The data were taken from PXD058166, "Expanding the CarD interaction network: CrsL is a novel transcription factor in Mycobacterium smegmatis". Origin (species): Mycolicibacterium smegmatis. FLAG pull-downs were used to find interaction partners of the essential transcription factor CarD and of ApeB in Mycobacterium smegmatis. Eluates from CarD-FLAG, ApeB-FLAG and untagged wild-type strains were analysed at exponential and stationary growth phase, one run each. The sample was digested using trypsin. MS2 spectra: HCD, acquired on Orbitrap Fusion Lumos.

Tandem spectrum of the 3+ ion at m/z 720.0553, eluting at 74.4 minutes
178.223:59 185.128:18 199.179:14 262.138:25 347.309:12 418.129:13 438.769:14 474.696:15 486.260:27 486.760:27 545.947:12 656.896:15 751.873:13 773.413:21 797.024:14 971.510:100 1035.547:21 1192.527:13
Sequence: IALIDGTWVAFPTVEQLER 0.60
Precursor neutral mass: 2157.144 Da
Annotation: [(185.128, "b2"), (486.260, "y8(2+)"), (486.760, "y8(2+)+i"), (773.413, "y6"), (971.510, "y8")]